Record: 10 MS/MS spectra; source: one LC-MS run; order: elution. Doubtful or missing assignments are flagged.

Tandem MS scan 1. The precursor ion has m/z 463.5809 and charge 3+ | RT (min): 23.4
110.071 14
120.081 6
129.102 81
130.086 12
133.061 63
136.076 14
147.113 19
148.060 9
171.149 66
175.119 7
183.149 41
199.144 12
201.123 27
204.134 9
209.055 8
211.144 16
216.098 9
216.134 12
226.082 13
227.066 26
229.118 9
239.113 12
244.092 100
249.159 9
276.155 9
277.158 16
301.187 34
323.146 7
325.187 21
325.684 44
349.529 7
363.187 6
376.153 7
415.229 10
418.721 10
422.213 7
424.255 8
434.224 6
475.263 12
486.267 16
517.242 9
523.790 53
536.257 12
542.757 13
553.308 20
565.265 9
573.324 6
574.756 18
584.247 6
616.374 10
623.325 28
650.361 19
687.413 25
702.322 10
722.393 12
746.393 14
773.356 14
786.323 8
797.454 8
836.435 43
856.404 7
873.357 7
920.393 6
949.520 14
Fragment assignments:
m/z 147.113: y1 +K
m/z 204.134: y2 +G
m/z 301.187: y3 +P
m/z 415.229: y4 +N
m/z 486.267: y5 +A
m/z 623.325: y6 +H
m/z 722.393: y7 +V
m/z 836.435: y8 +N
m/z 418.721: y8^2
m/z 949.520: y9 +I
m/z 475.263: y9^2
m/z 523.790: y10^2 +P
m/z 349.529: y10^3
m/z 573.324: y11^2 +V
m/z 244.092: b2 +N(deam)Q
m/z 129.102: y1-H2O
m/z 130.086: y1-NH3
m/z 226.082: b2-H2O
m/z 227.066: b2-NH3
m/z 216.098: a2
m/z 323.146: HAN internal
m/z 325.187: QVP internal
m/z 422.213: NVHA internal
m/z 424.255: VPIN internal
m/z 110.071: immonium H
Interpretation: N(deam)QVPINVHANPGK - leaning; alternatively NQ(deam)VPINVHANPGK - doubtful
Protein: Myomesin-1 (MYOM1, P52179)
Position in protein: 313-325
Neutral mass: 1387.721 Da

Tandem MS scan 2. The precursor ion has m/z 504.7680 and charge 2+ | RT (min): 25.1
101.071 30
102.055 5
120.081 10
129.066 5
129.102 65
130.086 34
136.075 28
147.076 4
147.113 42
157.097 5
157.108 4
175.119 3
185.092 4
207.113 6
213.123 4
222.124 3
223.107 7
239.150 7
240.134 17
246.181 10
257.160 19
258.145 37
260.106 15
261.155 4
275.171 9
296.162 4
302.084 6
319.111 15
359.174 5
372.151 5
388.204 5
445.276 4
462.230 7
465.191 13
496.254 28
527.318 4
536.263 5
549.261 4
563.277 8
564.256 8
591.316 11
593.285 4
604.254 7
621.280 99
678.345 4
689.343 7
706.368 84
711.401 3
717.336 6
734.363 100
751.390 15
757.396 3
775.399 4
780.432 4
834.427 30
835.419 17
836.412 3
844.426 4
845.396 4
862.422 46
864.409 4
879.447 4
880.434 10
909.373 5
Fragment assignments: no ion series assigned
Interpretation: no reliable match
Neutral mass: 1007.521 Da

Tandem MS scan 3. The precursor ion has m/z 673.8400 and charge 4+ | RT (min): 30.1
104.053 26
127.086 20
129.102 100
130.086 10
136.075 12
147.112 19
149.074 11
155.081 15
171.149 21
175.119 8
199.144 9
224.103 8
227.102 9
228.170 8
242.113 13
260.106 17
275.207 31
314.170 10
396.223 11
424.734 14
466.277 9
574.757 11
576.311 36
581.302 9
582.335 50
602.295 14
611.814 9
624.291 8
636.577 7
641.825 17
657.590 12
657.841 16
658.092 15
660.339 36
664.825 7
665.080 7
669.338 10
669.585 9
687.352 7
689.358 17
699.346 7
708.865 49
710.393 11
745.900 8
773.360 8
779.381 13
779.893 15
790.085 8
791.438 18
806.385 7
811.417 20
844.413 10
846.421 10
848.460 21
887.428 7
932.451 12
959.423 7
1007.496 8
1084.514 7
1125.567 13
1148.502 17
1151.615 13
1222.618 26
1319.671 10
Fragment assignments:
m/z 175.119: y1 +R
m/z 582.335: y6
m/z 710.393: y7 +Q
m/z 1151.615: y11
m/z 576.311: y11^2
m/z 689.358: y13^2 +PE
m/z 745.900: y14^2 +L
m/z 779.381: y22^3
m/z 155.081: b2 +GP
m/z 242.113: b3 +S
m/z 224.103: b3-H2O
m/z 127.086: a2
Interpretation: GPSLGEDTKEADLPEPSEKQPAAAPR picked at isotope +2 - fairly confident
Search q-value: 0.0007
Protein: Microtubule-associated protein tau (MAPT, P10636)
Position in protein: 339-364
Neutral mass: 2691.331 Da (M+2 peak)

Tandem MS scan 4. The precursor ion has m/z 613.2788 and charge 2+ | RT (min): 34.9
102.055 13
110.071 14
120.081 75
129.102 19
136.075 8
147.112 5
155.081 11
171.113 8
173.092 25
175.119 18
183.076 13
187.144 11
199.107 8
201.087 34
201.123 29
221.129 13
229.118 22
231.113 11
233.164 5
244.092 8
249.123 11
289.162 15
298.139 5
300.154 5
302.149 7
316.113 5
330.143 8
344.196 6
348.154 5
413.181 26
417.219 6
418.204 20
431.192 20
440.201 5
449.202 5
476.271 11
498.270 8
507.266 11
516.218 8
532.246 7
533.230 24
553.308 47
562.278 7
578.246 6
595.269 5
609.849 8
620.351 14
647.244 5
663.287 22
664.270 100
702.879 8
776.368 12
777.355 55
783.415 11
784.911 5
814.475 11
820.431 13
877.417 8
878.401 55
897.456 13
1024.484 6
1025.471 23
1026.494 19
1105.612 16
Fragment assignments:
m/z 175.119: y1 +R
m/z 289.162: y2 +N
m/z 418.204: y3 +Q(deam)
m/z 533.230: y4 +D
m/z 664.270: y5 +M
m/z 777.355: y6 +I
m/z 878.401: y7 +T
m/z 1025.471: y8 +F
m/z 201.087: b2 +EA
m/z 348.154: b3 +F
m/z 449.202: b4 +T
m/z 647.244: y5-NH3
m/z 183.076: b2-H2O
m/z 330.143: b3-H2O
m/z 431.192: b4-H2O
m/z 102.055: a1
m/z 173.092: a2
m/z 221.129: FT-CO internal
m/z 231.113: FT-H2O internal
m/z 244.092: Q(deam)N internal
m/z 249.123: FT internal
m/z 120.081: immonium F
Interpretation: EAFTIMDQ(deam)NR - confident
Mass error: -1.2 ppm
Neutral mass: 1224.543 Da

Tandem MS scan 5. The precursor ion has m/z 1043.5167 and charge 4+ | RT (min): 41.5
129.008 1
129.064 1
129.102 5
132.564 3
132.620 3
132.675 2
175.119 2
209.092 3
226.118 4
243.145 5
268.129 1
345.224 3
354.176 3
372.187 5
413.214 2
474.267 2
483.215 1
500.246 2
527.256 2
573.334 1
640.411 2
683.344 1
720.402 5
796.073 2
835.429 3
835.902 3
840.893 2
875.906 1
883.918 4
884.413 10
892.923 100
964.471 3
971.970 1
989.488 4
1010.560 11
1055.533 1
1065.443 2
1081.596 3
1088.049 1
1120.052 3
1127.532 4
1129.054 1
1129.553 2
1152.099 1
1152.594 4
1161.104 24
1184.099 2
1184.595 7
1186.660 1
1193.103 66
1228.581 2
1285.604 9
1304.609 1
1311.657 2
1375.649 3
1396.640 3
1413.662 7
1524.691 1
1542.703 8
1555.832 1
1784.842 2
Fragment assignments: no ion series assigned
Interpretation: unassigned
Neutral mass: 4170.038 Da

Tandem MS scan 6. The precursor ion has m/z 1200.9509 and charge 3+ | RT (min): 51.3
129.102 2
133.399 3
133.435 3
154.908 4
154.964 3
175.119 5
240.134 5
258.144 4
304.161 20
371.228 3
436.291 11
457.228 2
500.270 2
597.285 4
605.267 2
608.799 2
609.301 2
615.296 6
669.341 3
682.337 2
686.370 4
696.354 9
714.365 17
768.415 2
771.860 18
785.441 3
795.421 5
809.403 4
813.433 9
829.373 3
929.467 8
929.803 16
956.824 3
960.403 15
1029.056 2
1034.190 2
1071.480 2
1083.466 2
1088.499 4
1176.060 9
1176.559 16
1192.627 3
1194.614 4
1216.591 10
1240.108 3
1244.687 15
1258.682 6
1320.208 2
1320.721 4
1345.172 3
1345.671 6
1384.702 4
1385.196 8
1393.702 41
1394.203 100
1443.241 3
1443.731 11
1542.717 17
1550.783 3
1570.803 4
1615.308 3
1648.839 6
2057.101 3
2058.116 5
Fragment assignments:
m/z 175.119: y1 +R
m/z 304.161: y2 +E
m/z 605.267: y4 +WD
m/z 960.403: y7 +PEE
m/z 1088.499: y8 +K
m/z 1216.591: y9 +K
m/z 608.799: y9^2
m/z 1542.717: y12 +PND
m/z 771.860: y12^2
m/z 829.373: y13^2 +D
m/z 1176.060: y19^2
m/z 1240.108: y20^2 +K
m/z 1345.172: y22^2 +PI
m/z 1393.702: y23^2 +P
m/z 1443.241: y24^2 +V
m/z 258.144: b3 +GSL
m/z 371.228: b4 +L
m/z 500.270: b5 +E
m/z 615.296: b6 +D
m/z 714.365: b7 +V
m/z 813.433: b8 +V
m/z 2057.101: b19
m/z 1029.056: b19^2
m/z 1320.208: b24^2
m/z 1071.480: y8-NH3
m/z 1384.702: y23-H2O^2
m/z 1385.196: y23-NH3^2
m/z 240.134: b3-H2O
m/z 597.285: b6-H2O
m/z 696.354: b7-H2O
m/z 795.421: b8-H2O
m/z 686.370: a7
m/z 785.441: a8
m/z 436.291: PPIK internal
m/z 457.228: LEDV internal
m/z 609.301: y9^2 13C
m/z 1176.559: y19^2 13C
m/z 1345.671: y22^2 13C
m/z 1394.203: y23^2 13C
m/z 1443.731: y24^2 13C
m/z 2058.116: b19 13C
Interpretation: GSLLEDVVPPIKPPKEIEDPNDKKPEEWDER picked at isotope +2 - confident
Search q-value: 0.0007
Protein: Calmegin (CLGN, O14967)
Position in protein: 251-281
Neutral mass: 3599.831 Da (M+2 peak)

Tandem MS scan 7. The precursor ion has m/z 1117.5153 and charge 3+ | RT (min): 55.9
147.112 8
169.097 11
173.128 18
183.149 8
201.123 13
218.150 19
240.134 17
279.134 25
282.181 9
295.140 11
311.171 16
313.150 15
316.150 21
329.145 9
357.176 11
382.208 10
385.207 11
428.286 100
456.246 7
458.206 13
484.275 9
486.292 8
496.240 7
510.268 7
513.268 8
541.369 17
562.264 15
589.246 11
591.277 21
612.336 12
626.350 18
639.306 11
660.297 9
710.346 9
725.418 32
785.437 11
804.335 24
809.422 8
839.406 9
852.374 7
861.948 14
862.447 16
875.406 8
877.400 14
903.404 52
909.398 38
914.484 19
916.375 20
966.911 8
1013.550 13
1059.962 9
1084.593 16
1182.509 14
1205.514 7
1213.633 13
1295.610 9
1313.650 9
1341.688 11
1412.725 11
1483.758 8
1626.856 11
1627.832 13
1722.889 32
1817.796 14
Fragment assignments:
m/z 147.112: y1 +K
m/z 562.264: y5
m/z 916.375: y8 +GC(cam)H
m/z 1205.514: y10 +W(kyn)V
m/z 1817.796: y16
m/z 909.398: y16^2
m/z 966.911: y17^2 +D
m/z 1059.962: y19^2 +SV
m/z 201.123: b2 +SL
m/z 316.150: b3 +D
m/z 852.374: y8-CH4SO
m/z 877.400: y16-CH4SO^2
m/z 660.297: b6-H2O
m/z 173.128: a2
Interpretation: SLDFNTLVDNISVDPETGDLW(kyn)VGC(cam)HPNGM(ox)K - doubtful
Neutral mass: 3349.524 Da

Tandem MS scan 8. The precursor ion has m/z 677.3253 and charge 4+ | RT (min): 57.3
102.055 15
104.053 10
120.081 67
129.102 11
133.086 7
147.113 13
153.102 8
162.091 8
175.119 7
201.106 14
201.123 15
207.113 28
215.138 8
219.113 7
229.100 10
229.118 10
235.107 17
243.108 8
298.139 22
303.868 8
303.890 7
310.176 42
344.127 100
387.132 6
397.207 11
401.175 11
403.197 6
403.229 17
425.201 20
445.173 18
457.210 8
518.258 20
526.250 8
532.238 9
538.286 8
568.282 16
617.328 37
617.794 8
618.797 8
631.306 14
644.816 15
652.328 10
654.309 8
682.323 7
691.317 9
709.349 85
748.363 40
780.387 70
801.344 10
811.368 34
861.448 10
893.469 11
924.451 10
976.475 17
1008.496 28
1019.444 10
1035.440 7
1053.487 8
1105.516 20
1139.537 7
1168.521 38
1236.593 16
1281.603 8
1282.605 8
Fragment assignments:
m/z 147.113: y1 +K
m/z 310.176: y2 +Y
m/z 425.201: y3 +D
m/z 538.286: y4 +I
m/z 652.328: y5 +N
m/z 709.349: y6 +G
m/z 780.387: y7 +A
m/z 893.469: y8 +L
m/z 1008.496: y9 +D
m/z 1139.537: y10 +M
m/z 1236.593: y11 +P
m/z 618.797: y11^2
m/z 235.107: b2 +FS
m/z 403.197: b4 +PA
m/z 532.238: b5 +E
m/z 631.306: b6 +V
m/z 1035.440: b9 +EQM(ox)
m/z 129.102: y1-H2O
m/z 207.113: a2
m/z 201.106: PM-CO internal
m/z 201.123: EV-CO internal
m/z 215.138: LT internal
m/z 219.113: FA internal
m/z 229.100: PM internal
m/z 229.118: EV internal
m/z 243.108: AGN internal
m/z 298.139: PAE internal
m/z 344.127: PMD internal
m/z 397.207: PAEV internal
m/z 445.173: TPMD internal
m/z 457.210: PMDL internal
m/z 526.250: PAEVE internal
m/z 654.309: PAEVEQ internal
m/z 102.055: immonium E
m/z 104.053: immonium M
m/z 120.081: immonium F
Interpretation: FSPAEVEQM(ox)FALTPMDLAGNIDYK picked at isotope +3 - confident
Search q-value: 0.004
Protein: Myosin regulatory light chain 2, atrial isoform (MYL7, Q01449)
Position in protein: 138-161
Neutral mass: 2705.272 Da (M+3 peak)

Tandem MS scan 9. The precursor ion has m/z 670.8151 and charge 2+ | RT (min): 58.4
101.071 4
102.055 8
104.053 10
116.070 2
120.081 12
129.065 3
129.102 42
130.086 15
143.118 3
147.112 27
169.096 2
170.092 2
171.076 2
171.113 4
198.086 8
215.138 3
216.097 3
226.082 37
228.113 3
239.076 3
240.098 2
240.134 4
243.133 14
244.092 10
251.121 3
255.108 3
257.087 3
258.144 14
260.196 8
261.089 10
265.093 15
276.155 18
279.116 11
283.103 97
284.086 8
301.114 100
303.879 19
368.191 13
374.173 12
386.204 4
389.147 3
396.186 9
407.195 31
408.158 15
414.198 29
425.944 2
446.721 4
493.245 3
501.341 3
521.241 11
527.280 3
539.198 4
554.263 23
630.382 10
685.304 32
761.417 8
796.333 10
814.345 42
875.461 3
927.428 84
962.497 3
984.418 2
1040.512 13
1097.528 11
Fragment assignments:
m/z 147.112: y1 +K
m/z 276.155: y2 +E
m/z 407.195: y3 +M
m/z 554.263: y4 +F
m/z 685.304: y5 +M
m/z 814.345: y6 +E
m/z 927.428: y7 +I
m/z 1040.512: y8 +I
m/z 1097.528: y9 +G
m/z 244.092: b2 +(fo)-NT
m/z 301.114: b3 +G
m/z 414.198: b4 +I
m/z 527.280: b5 +I
m/z 129.102: y1-H2O
m/z 130.086: y1-NH3
m/z 258.144: y2-H2O
m/z 796.333: y6-H2O
m/z 226.082: b2-H2O
m/z 283.103: b3-H2O
m/z 284.086: b3-NH3
m/z 396.186: b4-H2O
m/z 216.097: a2
m/z 386.204: a4
m/z 143.118: GI-CO internal
m/z 171.113: GI internal
m/z 215.138: IE-CO internal
m/z 243.133: IE internal
m/z 251.121: MF-CO internal
m/z 261.089: EM internal
m/z 279.116: MF internal
m/z 374.173: IEM internal
m/z 408.158: EMF internal
m/z 521.241: IEMF internal
m/z 539.198: EMFM internal
m/z 102.055: immonium E
m/z 104.053: immonium M
m/z 120.081: immonium F
Interpretation: (fo)-NTGIIEMFMEK - fairly confident; alternatively NT(fo)GIIEMFMEK - doubtful
Mass error: +0.3 ppm
Protein: Myomesin-1 (MYOM1, P52179)
Position in protein: 1297-1307
Neutral mass: 1339.616 Da

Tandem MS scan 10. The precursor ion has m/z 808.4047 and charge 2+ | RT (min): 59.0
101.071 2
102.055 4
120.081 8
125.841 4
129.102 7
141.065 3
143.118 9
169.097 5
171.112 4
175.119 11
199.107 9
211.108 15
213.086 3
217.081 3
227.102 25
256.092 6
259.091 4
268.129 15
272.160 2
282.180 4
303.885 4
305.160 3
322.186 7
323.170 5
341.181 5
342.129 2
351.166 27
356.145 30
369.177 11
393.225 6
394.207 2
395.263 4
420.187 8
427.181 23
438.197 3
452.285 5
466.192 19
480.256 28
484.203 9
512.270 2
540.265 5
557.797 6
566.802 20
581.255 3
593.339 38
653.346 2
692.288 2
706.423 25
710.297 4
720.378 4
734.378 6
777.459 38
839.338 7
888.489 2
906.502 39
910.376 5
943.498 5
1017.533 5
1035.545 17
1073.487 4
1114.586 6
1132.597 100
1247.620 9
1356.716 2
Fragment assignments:
m/z 175.119: y1 +R
m/z 322.186: y2 +F
m/z 393.225: y3 +A
m/z 480.256: y4 +S
m/z 593.339: y5 +L
m/z 706.423: y6 +I
m/z 777.459: y7 +A
m/z 906.502: y8 +E
m/z 1035.545: y9 +E
m/z 1132.597: y10 +P
m/z 566.802: y10^2
m/z 1247.620: y11 +D
m/z 211.108: b2 +LN(-nh3)
m/z 268.129: b3 +G
m/z 369.177: b4 +T
m/z 484.203: b5 +D
m/z 581.255: b6 +P
m/z 710.297: b7 +E
m/z 839.338: b8 +E
m/z 910.376: b9 +A
m/z 305.160: y2-NH3
m/z 888.489: y8-H2O
m/z 1017.533: y9-H2O
m/z 1114.586: y10-H2O
m/z 557.797: y10-H2O^2
m/z 351.166: b4-H2O
m/z 466.192: b5-H2O
m/z 692.288: b7-H2O
m/z 341.181: a4
m/z 199.107: PE-CO internal
m/z 213.086: DP internal
m/z 217.081: TD internal
m/z 227.102: PE internal
m/z 256.092: N(-nh3)GT internal
m/z 259.091: EE internal
m/z 272.160: LSA internal
m/z 342.129: DPE internal
m/z 356.145: PEE internal
m/z 427.181: PEEA internal
m/z 540.265: PEEAI internal
m/z 653.346: PEEAIL internal
m/z 102.055: immonium E
m/z 120.081: immonium F
Interpretation: LN(-nh3)GTDPEEAILSAFR - leaning
Neutral mass: 1614.795 Da

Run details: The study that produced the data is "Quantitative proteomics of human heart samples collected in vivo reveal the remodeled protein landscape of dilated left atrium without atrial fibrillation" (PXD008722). Species of origin: Homo sapiens. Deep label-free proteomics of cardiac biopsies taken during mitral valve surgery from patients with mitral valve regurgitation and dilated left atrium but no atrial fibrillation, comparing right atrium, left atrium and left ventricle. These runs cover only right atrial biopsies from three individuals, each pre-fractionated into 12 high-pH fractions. Experimental condition: material: right atrium biopsy; clinical group: mitral valve regurgitation; fraction: 2. enzyme=trypsin. Instrument = Q Exactive; fragmentation = HCD.